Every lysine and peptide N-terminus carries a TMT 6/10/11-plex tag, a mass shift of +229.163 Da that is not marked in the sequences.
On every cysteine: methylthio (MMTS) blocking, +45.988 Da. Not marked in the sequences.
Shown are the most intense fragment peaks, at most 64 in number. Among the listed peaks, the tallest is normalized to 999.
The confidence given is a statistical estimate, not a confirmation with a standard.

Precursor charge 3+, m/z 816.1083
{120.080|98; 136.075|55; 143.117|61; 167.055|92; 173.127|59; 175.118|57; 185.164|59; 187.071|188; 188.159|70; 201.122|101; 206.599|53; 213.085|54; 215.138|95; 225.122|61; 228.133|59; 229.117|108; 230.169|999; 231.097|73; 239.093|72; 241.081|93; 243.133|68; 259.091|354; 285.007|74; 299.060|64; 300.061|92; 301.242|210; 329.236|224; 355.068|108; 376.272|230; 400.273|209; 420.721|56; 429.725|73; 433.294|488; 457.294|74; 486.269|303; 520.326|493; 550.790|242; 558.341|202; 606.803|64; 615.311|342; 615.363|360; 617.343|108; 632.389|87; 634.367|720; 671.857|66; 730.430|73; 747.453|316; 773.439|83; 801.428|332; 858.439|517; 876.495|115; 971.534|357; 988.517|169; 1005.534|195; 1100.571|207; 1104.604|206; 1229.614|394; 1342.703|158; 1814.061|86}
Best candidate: VAGTGEGGLEELVEELNSGK 0.90
Modifications: only the fixed ones | Chemical formula: C99[13C]8H178N24[15N]2O38 | Theoretical neutral mass: 2445.3004 Da | Error: +1.1 ppm | Matched intensity: 78% | Bond coverage: 18 of 19 | Neutral mass: 2445.303 Da
Fragment assignments: intact tag 230.169, y4 634.367, b8 858.439, y3 520.326, y2 433.294, b11 1229.614, b5 615.363, b9 971.534, int EE 259.091, b7 801.428, y5 747.453, y1 376.272, b1 329.236, a1 301.242, b2 400.273, b10 1100.571, y8 1104.604, b4 558.341, y7 1005.534, int GE 187.071, y7-NH3 988.517, b12 1342.703, y6 876.495, int VE 229.117, y4-NH3 617.343, int VE-CO 201.122, int LE-CO 215.138, int EE-H2O 241.081, b3 457.294, y5-NH3 730.430, int EE-CO 231.097, int LE 243.133, int LE-H2O 225.122, int LN 228.133

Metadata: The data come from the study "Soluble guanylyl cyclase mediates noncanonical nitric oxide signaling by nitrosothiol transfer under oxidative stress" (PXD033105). Species listed for the study: Mus musculus and Rattus norvegicus. Digestion was done with trypsin. Data acquired on Q Exactive HF.